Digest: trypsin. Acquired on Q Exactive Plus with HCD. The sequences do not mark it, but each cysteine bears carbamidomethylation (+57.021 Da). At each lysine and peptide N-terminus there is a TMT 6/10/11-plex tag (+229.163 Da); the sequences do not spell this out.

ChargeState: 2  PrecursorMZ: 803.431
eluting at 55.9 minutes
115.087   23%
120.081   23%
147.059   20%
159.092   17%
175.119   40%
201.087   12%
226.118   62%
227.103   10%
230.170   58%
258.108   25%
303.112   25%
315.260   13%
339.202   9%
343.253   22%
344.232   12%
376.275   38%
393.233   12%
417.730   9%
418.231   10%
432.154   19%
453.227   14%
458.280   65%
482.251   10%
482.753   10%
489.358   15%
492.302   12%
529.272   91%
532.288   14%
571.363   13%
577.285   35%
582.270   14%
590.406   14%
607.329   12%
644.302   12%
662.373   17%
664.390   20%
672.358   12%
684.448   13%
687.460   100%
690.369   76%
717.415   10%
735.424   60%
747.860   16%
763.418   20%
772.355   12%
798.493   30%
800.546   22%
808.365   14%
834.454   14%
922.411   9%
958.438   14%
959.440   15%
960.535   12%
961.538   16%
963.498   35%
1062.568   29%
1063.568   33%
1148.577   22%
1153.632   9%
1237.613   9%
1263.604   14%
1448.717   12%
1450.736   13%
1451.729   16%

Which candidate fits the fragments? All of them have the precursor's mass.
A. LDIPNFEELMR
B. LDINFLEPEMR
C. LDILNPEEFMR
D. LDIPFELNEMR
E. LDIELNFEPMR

It's C: LDILNPEEFMR. Matched ions (b and y): 6 for A, 6 for B, 13 for C, 6 for D and 6 for E.

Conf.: firm
Explained peaks: 120.081 = imm. F, 175.119 = y1, 230.170 = whole tag, 315.260 = a1, 343.253 = b1, 453.227 = y3, 458.280 = b2, 571.363 = b3, 582.270 = y4, 684.448 = b4, 798.493 = b5, 808.365 = y6, 922.411 = y7, 1148.577 = y9, 1153.632 = b8, 1263.604 = y10
Looks chimeric with: YVATAPQIFDLWQDPQER/3 at m/z 802.75, with 492.302 = b2, 529.272 = y4, 644.302 = y5, 664.390 = b4, 735.424 = b5, 772.355 = y6, 958.438 = y7, 960.535 = b7